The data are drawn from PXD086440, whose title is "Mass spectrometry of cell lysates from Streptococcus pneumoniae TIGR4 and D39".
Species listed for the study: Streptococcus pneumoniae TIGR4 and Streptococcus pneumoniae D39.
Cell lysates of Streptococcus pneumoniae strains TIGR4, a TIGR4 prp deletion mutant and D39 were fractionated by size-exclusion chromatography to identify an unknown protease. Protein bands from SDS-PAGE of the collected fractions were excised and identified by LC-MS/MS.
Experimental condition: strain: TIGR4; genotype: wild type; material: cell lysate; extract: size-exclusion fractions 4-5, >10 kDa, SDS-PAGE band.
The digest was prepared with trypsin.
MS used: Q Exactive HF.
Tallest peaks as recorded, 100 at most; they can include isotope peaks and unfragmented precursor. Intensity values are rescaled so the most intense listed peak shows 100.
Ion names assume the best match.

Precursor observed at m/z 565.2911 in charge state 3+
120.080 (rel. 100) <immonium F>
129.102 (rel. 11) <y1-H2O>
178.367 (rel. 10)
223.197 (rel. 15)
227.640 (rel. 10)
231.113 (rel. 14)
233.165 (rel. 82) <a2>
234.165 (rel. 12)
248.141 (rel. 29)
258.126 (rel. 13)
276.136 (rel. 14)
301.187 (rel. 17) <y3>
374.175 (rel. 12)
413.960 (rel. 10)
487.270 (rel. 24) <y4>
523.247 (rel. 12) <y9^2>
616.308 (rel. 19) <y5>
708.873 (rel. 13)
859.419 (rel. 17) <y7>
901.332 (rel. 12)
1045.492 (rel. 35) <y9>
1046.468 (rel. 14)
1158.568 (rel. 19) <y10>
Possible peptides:
- FIQFIADDKEWGPK (prob. 90%)
Mods: none
Mass error: +0.2 ppm
Bond coverage: 6 of 13
Taxon: Streptococcus pneumoniae
Order not fixed by the main ion series: F1-F4, A6-D7, D8-K9, G12-K14